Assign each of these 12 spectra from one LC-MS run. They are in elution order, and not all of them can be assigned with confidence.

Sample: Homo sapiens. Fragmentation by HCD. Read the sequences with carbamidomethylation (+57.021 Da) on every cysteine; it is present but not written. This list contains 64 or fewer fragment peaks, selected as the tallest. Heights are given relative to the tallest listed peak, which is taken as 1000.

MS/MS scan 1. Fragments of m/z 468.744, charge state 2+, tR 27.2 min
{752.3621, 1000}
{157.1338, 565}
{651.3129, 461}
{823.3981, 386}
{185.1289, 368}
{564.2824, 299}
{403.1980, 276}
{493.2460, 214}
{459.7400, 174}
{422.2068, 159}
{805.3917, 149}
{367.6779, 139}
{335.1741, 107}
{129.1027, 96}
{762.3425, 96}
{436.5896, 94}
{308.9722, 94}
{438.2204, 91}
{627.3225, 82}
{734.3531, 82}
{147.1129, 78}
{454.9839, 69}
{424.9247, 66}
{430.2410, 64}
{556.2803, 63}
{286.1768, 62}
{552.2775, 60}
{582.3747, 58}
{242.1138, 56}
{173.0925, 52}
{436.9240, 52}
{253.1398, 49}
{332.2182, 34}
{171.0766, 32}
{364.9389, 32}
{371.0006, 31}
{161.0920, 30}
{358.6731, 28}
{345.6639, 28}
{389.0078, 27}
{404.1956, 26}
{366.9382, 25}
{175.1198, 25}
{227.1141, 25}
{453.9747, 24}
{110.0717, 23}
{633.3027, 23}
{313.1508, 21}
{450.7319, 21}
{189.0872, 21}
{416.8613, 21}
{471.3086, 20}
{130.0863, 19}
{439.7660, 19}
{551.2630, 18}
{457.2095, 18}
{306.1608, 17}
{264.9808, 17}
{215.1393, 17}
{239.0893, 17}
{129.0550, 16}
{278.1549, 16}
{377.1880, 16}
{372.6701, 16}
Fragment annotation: y1 (147.1129) | y2 (278.1549) | y3 (335.1741) | y4 (422.2068) | y5 (493.2460) | y6 (564.2824) | y7 (651.3129) | y8 (752.3621) | y9 (823.3981) | b2 (185.1289) | b3 (286.1768) | y1-H2O (129.1027) | y1-NH3 (130.0863) | y4-H2O (404.1956) | y7-H2O (633.3027) | y8-H2O (734.3531) | y8-H2O++ (367.6779) | y9-H2O (805.3917) | y9-H2O++ (403.1980) | a2 (157.1338) | parent-H2O++ (459.7400) | int TS-CO (161.0920) | int TS-H2O (171.0766) | int AT (173.0925) | int TS (189.0872)
Candidate: LATSAASGMK 99%
Elemental formula: C38H69N11O14S | Intensity explained: 76% | Taxon: Homo sapiens | Precursor neutral mass: 935.473 Da

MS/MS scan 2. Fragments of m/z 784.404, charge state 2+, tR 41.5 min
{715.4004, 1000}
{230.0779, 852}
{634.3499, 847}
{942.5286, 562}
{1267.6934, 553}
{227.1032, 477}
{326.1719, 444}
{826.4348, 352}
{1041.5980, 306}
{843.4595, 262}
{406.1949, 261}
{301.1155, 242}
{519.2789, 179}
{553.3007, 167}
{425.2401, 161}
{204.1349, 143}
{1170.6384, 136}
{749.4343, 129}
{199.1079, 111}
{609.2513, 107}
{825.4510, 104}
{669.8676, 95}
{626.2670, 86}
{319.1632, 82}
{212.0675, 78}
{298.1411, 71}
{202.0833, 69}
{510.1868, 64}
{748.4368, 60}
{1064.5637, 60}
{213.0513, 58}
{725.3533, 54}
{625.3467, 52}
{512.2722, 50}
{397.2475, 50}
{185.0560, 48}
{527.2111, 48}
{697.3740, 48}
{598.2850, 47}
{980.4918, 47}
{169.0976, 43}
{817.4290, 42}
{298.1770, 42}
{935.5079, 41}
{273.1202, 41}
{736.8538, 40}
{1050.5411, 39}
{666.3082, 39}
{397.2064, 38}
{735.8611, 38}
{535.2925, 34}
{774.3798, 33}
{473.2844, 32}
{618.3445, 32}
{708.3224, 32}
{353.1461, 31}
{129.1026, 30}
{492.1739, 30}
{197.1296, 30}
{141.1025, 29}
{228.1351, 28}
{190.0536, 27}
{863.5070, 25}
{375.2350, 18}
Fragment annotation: y2 (204.1349) | y3 (319.1632) | y4 (406.1949) | y5 (519.2789) | y6 (618.3445) | y7 (715.4004) | y8 (843.4595) | y9 (942.5286) | y10 (1041.5980) | y11 (1170.6384) | y12 (1267.6934) | y12++ (634.3499) | y13++ (669.8676) | b2 (230.0779) | b3 (301.1155) | b5 (527.2111) | b7 (725.3533) | y1-H2O (129.1026) | y8-H2O (825.4510) | y8-NH3 (826.4348) | y12-H2O++ (625.3467) | b2-H2O (212.0675) | b2-NH3 (213.0513) | b5-NH3 (510.1868) | b6-NH3 (609.2513) | b7-NH3 (708.3224) | a2 (202.0833) | a3 (273.1202) | int AP-CO (141.1025) | int AP (169.0976) | int PV (197.1296) | int PE-CO (199.1079) | int PE (227.1032) | int VQ (228.1351) | int APE (298.1411) | int PEV (326.1719) | int APEV (397.2064) | int PVLS (397.2475) | int PEVV (425.2401) | int PVLSD (512.2722) | int PEVVQ (553.3007)
Candidate: DNAPEVVQPVLSDGK 99%
Elemental formula: C67H110N18O25 | Intensity explained: 89% | Taxon: Homo sapiens | Precursor neutral mass: 1566.793 Da

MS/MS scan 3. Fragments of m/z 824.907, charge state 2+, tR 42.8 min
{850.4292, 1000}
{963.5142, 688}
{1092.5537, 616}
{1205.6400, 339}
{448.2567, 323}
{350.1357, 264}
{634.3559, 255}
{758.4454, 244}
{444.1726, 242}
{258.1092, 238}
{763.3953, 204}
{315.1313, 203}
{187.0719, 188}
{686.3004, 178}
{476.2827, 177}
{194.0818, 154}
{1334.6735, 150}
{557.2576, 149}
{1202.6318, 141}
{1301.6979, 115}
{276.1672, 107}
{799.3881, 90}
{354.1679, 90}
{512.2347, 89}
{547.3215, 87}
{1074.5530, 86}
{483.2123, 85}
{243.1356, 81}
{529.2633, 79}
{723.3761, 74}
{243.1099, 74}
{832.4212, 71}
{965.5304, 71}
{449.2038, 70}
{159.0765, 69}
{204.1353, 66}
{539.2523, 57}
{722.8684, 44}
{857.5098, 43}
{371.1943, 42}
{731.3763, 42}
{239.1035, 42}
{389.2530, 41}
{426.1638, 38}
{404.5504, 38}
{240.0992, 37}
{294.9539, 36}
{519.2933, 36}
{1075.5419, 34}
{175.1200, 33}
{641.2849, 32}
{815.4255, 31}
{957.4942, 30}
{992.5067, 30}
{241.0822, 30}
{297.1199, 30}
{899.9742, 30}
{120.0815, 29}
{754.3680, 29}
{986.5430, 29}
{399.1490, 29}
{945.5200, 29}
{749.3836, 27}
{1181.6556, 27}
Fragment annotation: y2 (276.1672) | y3 (389.2530) | y4 (476.2827) | y5 (547.3215) | y6 (634.3559) | y7 (763.3953) | y8 (850.4292) | y9 (963.5142) | y10 (1092.5537) | y11 (1205.6400) | y12 (1334.6735) | b2 (187.0719) | b3 (315.1313) | b4 (444.1726) | b5 (557.2576) | b6 (686.3004) | b7 (799.3881) | y8-H2O (832.4212) | y10-H2O (1074.5530) | y13-H2O++ (722.8684) | b3-H2O (297.1199) | b4-H2O (426.1638) | b5-H2O (539.2523) | a2 (159.0765) | a5 (529.2633) | int EQ-H2O (240.0992) | int EL (243.1356) | int EQ (258.1092) | int QEL (371.1943) | y13-H2O++ M+1 (723.3761)
Candidate: GEQELEISESASLRT 99%
Elemental formula: C67H113N19O29 | Intensity explained: 70% | Taxon: Homo sapiens | Precursor neutral mass: 1647.799 Da

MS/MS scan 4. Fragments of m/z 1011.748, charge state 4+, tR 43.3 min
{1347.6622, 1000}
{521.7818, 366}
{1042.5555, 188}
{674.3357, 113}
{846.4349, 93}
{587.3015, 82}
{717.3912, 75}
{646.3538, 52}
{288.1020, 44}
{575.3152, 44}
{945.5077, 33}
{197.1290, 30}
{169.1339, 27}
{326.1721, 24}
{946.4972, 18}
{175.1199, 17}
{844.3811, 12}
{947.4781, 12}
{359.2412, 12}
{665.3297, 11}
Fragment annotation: y1 (175.1199) | y3 (359.2412) | y5 (575.3152) | y6 (646.3538) | y7 (717.3912) | y8 (846.4349) | y9 (945.5077) | y10 (1042.5555) | y10++ (521.7818) | y11++ (587.3015) | y13 (1347.6622) | y13++ (674.3357) | y13-H2O++ (665.3297) | b18-NH3++ (947.4781) | int PV-CO (169.1339) | int PV (197.1290) | int PVE (326.1721)
Candidate: TGTRLASTFVSEMSSLLEM(ox)LLEQRSSMPVEAASEALR 40% / TGTRLASTFVSEM(ox)SSLLEMLLEQRSSMPVEAASEALR 40% / TGTRLASTFVSEMSSLLEMLLEQRSSM(ox)PVEAASEALR 10%
Taxon: Homo sapiens | Precursor neutral mass: 4042.963 Da

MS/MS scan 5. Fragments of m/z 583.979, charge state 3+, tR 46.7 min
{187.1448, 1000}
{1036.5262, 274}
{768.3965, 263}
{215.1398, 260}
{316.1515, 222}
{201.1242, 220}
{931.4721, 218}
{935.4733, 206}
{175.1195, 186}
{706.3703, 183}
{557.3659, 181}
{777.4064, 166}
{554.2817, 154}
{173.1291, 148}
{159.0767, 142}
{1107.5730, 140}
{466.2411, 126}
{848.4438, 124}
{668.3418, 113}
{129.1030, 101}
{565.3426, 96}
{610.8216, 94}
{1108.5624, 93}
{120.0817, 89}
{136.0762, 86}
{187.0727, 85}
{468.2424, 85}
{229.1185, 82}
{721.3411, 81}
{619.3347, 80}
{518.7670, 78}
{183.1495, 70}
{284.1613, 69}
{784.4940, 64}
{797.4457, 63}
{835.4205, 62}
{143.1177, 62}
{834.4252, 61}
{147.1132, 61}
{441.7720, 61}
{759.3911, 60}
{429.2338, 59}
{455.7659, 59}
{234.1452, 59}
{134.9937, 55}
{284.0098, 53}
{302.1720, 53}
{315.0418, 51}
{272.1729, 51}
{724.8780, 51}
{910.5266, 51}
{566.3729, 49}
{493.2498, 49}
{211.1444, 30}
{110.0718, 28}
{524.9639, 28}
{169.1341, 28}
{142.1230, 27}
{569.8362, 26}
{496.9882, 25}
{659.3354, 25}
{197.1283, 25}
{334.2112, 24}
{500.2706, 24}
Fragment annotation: y6 (619.3347) | y7 (706.3703) | y8 (777.4064) | y9 (848.4438) | y10 (935.4733) | y10++ (468.2424) | y11 (1036.5262) | y11++ (518.7670) | y12 (1107.5730) | y12++ (554.2817) | y13++ (610.8216) | y14++ (668.3418) | y15++ (724.8780) | y16++ (768.3965) | b2 (215.1398) | b3 (302.1720) | y2-NH3 (187.0727) | y8-H2O (759.3911) | y14-H2O++ (659.3354) | b2-H2O (197.1283) | b3-H2O (284.1613) | b8-H2O (797.4457) | a2 (187.1448) | int SA (159.0767) | int LS-CO (173.1291) | int LS (201.1242)
Candidate: TLSLDLATSAASGMKVQG 90%
Elemental formula: C73H128N20O27S | Intensity explained: 60% | Taxon: Homo sapiens | Precursor neutral mass: 1748.915 Da

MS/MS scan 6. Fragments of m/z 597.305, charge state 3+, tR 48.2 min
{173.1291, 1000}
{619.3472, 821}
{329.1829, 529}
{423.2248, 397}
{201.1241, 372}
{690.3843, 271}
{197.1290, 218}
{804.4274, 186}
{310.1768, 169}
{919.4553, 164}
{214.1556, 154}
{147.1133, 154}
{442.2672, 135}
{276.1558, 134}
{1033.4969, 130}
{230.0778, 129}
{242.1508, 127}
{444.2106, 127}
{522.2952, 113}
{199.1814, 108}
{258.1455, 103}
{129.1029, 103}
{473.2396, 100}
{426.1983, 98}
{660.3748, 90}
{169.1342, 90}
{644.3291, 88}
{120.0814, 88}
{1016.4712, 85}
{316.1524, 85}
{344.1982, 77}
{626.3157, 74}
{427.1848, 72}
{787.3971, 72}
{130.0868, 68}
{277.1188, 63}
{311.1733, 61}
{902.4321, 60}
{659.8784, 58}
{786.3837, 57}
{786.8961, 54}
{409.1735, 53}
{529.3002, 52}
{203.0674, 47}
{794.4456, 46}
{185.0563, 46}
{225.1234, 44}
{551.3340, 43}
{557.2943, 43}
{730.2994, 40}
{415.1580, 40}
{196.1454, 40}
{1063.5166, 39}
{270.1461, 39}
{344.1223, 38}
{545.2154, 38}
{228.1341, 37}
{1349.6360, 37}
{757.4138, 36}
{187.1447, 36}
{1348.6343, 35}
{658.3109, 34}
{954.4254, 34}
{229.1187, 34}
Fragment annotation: y1 (147.1133) | y2 (276.1558) | y3 (423.2248) | y4 (522.2952) | y5 (619.3472) | y5++ (310.1768) | y6 (690.3843) | y7 (804.4274) | y8 (919.4553) | y9 (1033.4969) | y12 (1348.6343) | b2 (201.1241) | b3 (329.1829) | b4 (442.2672) | b5 (529.3002) | b6 (644.3291) | b7 (757.4138) | y1-H2O (129.1029) | y1-NH3 (130.0868) | y2-H2O (258.1455) | y7-NH3 (787.3971) | y8-NH3 (902.4321) | y9-NH3 (1016.4712) | y14-H2O++ (786.3837) | b3-H2O (311.1733) | b6-H2O (626.3157) | a2 (173.1291) | int PV-CO (169.1342) | int SD-H2O (185.0563) | int PV (197.1290) | int SD (203.0674) | int IQ-CO (214.1556) | int IN (228.1341) | int DI (229.1187) | int ND (230.0778) | int IQ (242.1508) | int FE (277.1188) | int ISD (316.1524) | int NDN (344.1223) | int PVF (344.1982) | int NDNA (415.1580) | int QISD (444.2106) | int PVFE (473.2396) | imm F (120.0814) | y12 M+1 (1349.6360)
Candidate: SIQISDINDNAPVFEK 99%
Elemental formula: C78H124N20O28 | Intensity explained: 87% | Taxon: Homo sapiens | Precursor neutral mass: 1788.893 Da

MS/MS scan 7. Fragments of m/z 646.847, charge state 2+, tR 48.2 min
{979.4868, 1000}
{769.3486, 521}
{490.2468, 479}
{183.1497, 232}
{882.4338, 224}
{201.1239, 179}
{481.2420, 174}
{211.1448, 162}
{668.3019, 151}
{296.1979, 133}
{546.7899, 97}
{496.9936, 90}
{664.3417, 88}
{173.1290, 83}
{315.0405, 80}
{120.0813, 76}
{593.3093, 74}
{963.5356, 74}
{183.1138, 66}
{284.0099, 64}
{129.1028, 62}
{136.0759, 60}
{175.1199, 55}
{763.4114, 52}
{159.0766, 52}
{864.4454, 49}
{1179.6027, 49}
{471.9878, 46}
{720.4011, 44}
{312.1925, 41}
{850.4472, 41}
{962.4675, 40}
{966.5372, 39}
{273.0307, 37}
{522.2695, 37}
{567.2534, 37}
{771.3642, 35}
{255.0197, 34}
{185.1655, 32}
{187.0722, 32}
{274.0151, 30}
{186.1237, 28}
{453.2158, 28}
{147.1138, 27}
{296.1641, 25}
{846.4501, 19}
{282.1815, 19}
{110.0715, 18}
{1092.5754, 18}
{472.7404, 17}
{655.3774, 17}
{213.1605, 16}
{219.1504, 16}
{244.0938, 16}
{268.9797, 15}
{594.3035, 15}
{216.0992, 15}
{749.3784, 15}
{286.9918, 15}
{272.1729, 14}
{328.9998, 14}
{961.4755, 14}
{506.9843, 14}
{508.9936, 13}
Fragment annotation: y4 (567.2534) | y5 (668.3019) | y6 (769.3486) | y7 (882.4338) | y8 (979.4868) | y8++ (490.2468) | y9 (1092.5754) | y9++ (546.7899) | y10 (1179.6027) | b2 (201.1239) | y8-H2O (961.4755) | y8-NH3 (962.4675) | y8-H2O++ (481.2420) | b2-H2O (183.1138) | b3-H2O (296.1979) | a2 (173.1290) | int LP-CO (183.1497) | int LP (211.1448) | int TN (216.0992) | int PLT (312.1925) | imm Y (136.0759)
Candidate: LSLPLTTNYRD 99%
Elemental formula: C57H93N15O19 | Intensity explained: 70% | Taxon: Homo sapiens | Precursor neutral mass: 1291.679 Da

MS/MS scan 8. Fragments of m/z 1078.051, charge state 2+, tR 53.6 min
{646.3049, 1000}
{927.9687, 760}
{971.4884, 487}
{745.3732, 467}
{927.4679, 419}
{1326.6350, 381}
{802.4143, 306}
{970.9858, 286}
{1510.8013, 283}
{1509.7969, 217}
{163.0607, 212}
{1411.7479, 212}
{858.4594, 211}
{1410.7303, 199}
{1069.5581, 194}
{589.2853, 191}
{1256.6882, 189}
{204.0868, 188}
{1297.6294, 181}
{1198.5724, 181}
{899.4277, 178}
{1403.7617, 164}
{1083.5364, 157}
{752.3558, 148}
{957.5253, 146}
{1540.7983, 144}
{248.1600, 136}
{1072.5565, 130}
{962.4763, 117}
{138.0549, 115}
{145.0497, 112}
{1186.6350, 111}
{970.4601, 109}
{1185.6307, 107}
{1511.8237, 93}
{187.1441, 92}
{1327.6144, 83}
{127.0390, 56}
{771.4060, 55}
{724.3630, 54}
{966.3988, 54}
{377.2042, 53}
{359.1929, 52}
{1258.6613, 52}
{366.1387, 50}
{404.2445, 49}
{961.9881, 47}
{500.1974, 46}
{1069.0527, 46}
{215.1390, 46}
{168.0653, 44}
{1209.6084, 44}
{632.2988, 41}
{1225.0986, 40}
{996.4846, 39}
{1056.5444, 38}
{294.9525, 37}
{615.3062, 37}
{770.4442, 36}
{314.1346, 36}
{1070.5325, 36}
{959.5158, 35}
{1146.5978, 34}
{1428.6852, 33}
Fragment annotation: y2 (248.1600) | y3 (377.2042) | y5 (589.2853) | y6 (646.3049) | y7 (745.3732) | y8 (858.4594) | y9 (957.5253) | y10 (1072.5565) | y11 (1185.6307) | y12 (1256.6882) | y13 (1403.7617) | y14 (1540.7983) | y17++ (927.4679) | y18++ (970.9858) | b2 (215.1390) | b6 (615.3062) | b7 (752.3558) | b8 (899.4277) | b9 (970.4601) | b10 (1083.5364) | b11 (1198.5724) | b12 (1297.6294) | b13 (1410.7303) | b14 (1509.7969) | y3-H2O (359.1929) | y18-H2O++ (961.9881) | y18-NH3++ (962.4763) | a2 (187.1441) | a7 (724.3630) | parent-H2O++ (1069.0527) | int PSE (314.1346) | y17++ M+1 (927.9687) | y18++ M+1 (971.4884) | y11 M+1 (1186.6350) | b14 M+1 (1510.8013)
Candidate: TLSPSEHFALDVIVGPDETK 99%
Elemental formula: C96H151N23O33 | Intensity explained: 73% | Taxon: Homo sapiens | Precursor neutral mass: 2154.087 Da

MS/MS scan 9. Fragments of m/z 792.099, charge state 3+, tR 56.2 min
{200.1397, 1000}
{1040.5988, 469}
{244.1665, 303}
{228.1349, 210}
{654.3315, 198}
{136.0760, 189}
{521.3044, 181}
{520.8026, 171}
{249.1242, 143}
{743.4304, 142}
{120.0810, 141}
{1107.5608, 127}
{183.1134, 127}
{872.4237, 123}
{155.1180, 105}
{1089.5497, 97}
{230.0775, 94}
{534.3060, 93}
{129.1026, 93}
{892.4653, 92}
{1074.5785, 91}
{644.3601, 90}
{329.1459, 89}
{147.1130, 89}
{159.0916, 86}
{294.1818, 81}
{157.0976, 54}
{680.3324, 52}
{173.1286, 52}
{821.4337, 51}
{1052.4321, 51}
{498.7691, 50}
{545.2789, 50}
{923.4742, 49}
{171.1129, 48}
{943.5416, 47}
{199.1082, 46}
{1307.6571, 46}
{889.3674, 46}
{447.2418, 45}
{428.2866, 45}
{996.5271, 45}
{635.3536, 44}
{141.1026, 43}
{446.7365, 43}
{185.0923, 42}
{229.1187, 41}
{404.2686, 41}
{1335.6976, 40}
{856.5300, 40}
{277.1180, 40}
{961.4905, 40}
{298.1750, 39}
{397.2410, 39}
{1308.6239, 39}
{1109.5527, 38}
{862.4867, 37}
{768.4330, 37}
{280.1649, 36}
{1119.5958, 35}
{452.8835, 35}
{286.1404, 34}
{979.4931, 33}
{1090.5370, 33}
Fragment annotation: y1 (147.1130) | y2 (244.1665) | y4 (428.2866) | y6 (644.3601) | y7 (743.4304) | y9 (943.5416) | y10 (1040.5988) | y10++ (520.8026) | b2 (228.1349) | b8 (862.4867) | b10 (1119.5958) | y1-H2O (129.1026) | a2 (200.1397) | int PS-CO (157.0976) | int PS (185.0923) | int IPS-H2O (280.1649) | int IPS (298.1750) | int PSIHV (534.3060) | int PSIHVT (635.3536) | imm W (159.0916) | y10++ M+1 (521.3044)
Candidate: NIPSIHVTWASQPSLVSEALPK 99%
Elemental formula: C108H172N28O32 | Intensity explained: 53% | Taxon: Homo sapiens | Precursor neutral mass: 2373.275 Da

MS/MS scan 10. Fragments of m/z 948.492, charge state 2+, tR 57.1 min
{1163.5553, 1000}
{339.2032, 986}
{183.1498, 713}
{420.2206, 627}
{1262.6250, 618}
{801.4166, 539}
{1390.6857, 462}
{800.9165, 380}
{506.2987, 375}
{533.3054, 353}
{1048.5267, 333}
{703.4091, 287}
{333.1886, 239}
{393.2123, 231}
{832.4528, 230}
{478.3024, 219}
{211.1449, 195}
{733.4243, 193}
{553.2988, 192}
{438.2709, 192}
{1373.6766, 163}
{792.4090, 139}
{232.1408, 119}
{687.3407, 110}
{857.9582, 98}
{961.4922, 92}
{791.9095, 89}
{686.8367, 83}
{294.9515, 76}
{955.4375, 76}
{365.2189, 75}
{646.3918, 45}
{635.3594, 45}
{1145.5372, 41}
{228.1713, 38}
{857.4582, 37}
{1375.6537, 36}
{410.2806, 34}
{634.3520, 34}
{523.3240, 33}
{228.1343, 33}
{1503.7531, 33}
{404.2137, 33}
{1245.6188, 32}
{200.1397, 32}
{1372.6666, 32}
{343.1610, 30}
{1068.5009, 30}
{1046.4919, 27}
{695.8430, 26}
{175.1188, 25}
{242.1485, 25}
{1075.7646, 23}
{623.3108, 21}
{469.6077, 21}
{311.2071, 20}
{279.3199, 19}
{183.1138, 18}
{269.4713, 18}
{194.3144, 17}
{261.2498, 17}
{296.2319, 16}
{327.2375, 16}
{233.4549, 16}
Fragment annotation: y1 (175.1188) | y2 (232.1408) | y3 (333.1886) | y4 (420.2206) | y5 (533.3054) | y6 (646.3918) | y7 (703.4091) | y8 (832.4528) | y9 (961.4922) | y10 (1048.5267) | y11 (1163.5553) | y12 (1262.6250) | y13 (1390.6857) | y13++ (695.8430) | y14 (1503.7531) | y15++ (800.9165) | y16++ (857.4582) | b4 (393.2123) | b5 (506.2987) | b6 (634.3520) | b7 (733.4243) | y11-H2O (1145.5372) | y13-H2O (1372.6666) | y13-H2O++ (686.8367) | y15-H2O++ (791.9095) | y15-NH3++ (792.4090) | a4 (365.2189) | a5 (478.3024) | int LP-CO (183.1498) | int QV-CO (200.1397) | int LP (211.1449) | int QV (228.1343) | int IQ (242.1485) | int PIQ (339.2032) | int QVD (343.1610) | int PIQV (438.2709) | int PIQVD (553.2988) | y13-H2O++ M+1 (687.3407) | y15++ M+1 (801.4166)
Candidate: (pyro)-QALPIQVDSEEGLLSTGR 99%
Elemental formula: C81H134N22O30 | Intensity explained: 91% | Taxon: Homo sapiens | Precursor neutral mass: 1894.969 Da

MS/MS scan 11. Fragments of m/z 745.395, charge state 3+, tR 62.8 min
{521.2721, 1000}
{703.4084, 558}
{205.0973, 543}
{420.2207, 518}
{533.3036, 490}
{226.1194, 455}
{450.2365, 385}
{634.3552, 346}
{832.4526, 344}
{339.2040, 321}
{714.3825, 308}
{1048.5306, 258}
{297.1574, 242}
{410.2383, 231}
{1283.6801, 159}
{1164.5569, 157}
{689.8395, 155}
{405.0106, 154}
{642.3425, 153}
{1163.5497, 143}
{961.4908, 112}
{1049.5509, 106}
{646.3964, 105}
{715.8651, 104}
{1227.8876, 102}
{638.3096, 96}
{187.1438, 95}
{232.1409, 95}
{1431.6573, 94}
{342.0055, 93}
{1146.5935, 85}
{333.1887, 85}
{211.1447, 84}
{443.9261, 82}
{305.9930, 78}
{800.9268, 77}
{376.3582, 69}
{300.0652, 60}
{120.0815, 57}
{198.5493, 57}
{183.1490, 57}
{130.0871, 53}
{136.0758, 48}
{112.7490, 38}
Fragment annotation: y2 (232.1409) | y3 (333.1887) | y4 (420.2207) | y5 (533.3036) | y6 (646.3964) | y7 (703.4084) | y8 (832.4526) | y9 (961.4908) | y10 (1048.5306) | y11 (1163.5497) | b4 (450.2365) | b5 (521.2721) | b6 (634.3552) | b7-NH3 (714.3825) | int LP-CO (183.1490) | int LP (211.1447) | int PQ (226.1194) | int PQA (297.1574) | int LPQ (339.2040) | int LPQA (410.2383) | y11 M+1 (1164.5569)
Candidate: (pyro)-QLPQALPIQVDSEEGLLSTGR 99%
Elemental formula: C97H160N26O34 | Intensity explained: 71% | Taxon: Homo sapiens | Precursor neutral mass: 2233.163 Da

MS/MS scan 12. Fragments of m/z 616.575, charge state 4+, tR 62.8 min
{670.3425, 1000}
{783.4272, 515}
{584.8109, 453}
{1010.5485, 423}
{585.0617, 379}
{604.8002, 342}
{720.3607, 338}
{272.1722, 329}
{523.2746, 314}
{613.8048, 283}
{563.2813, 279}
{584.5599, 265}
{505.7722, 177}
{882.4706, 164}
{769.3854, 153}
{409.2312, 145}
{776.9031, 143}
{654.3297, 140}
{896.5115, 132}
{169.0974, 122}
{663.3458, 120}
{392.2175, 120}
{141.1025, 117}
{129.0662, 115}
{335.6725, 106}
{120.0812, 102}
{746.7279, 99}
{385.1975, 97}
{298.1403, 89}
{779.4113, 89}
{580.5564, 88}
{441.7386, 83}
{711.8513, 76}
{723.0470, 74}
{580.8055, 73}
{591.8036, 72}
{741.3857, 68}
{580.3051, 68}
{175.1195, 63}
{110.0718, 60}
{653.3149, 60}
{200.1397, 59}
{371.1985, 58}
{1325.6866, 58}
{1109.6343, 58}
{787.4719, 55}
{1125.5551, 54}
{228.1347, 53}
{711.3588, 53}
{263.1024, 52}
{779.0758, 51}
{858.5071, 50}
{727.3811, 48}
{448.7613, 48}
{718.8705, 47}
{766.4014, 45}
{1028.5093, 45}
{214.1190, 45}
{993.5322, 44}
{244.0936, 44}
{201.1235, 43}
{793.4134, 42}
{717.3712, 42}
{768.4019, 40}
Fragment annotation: y1 (175.1195) | y2 (272.1722) | y3 (409.2312) | y4 (523.2746) | y5 (670.3425) | y5++ (335.6725) | y6 (783.4272) | y6++ (392.2175) | y7 (896.5115) | y7++ (448.7613) | y8 (1010.5485) | y11 (1325.6866) | y18+++ (723.0470) | y19+++ (746.7279) | y20+++ (779.0758) | y20++++ (584.5599) | b2 (129.0662) | b10++ (505.7722) | y5-NH3 (653.3149) | y6-NH3 (766.4014) | y8-NH3 (993.5322) | y12-NH3++ (718.8705) | int AP-CO (141.1025) | int AP (169.0974) | int NL-CO (200.1397) | int TV (201.1235) | int VN (214.1190) | int NL (228.1347) | int QD (244.0936) | int PAE (298.1403) | imm H (110.0718) | imm F (120.0812) | y20++++ M+1 (584.8109) | y20++++ M+2 (585.0617) | y20+++ M+1 (779.4113)
Candidate: GAPAESREVLQDTVNLLFNHPR 99%
Elemental formula: C107H171N33O34 | Intensity explained: 65% | Taxon: Homo sapiens | Precursor neutral mass: 2462.271 Da